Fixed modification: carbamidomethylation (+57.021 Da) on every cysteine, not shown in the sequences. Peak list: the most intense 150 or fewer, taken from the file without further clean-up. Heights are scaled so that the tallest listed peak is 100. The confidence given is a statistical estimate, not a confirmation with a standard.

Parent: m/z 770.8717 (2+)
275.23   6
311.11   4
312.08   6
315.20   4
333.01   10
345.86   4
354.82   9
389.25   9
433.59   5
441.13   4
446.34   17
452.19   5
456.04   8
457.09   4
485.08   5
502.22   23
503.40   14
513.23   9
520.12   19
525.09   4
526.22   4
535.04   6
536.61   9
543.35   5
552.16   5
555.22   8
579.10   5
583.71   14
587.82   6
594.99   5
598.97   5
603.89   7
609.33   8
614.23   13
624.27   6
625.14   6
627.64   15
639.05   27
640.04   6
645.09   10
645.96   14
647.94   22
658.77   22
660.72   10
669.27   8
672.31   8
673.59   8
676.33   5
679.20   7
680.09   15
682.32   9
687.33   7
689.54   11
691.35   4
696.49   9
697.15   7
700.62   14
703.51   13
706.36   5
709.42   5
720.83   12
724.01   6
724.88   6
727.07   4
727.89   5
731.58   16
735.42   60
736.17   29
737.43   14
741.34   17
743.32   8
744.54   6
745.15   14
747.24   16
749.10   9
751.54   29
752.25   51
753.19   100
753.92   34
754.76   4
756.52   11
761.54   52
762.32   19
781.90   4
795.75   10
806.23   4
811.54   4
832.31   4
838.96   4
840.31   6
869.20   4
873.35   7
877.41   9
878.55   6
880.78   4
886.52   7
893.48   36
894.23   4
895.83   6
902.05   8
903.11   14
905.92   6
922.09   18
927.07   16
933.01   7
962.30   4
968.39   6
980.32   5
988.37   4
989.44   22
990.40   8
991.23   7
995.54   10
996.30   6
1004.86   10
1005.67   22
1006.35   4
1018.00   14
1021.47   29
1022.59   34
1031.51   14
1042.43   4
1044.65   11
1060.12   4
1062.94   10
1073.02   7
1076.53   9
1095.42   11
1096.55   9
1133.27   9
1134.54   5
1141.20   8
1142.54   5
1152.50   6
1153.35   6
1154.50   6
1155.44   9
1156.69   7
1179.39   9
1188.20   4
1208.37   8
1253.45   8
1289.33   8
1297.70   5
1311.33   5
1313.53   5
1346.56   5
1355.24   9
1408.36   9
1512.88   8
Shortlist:
  DADSMQPLFEFLK (prob. 90%)
Theoretical neutral mass: 1539.7279 Da
Intensity explained: 12%
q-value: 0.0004
Taxon: Ceratopteris richardii
Measured neutral mass: 1539.729 Da
Residues whose order the peaks leave open: D1-S4, L8-K13
Ions assigned:
y(7)+: 893.48
y(8)+: 1021.47
y(9)+: 1152.50
b(5)+: 520.12
b(7)+: 745.15
b(5)-H2O+: 502.22
b(8)-H2O+: 840.31
b(9)-NH3+: 988.37
y(3)-H2O+ or b(4)+: 389.25
precursor-H2O++: 761.54

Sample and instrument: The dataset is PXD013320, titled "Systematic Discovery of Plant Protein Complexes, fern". The material is from Ceratopteris richardii. Sample conditions: run type: fraction series; material: frond extract; extract: native extract, size exclusion chromatography. Proteins were cut into peptides with trypsin. Instrument: Orbitrap Fusion. Low-resolution MS/MS; allow 0.5 m/z on fragment masses.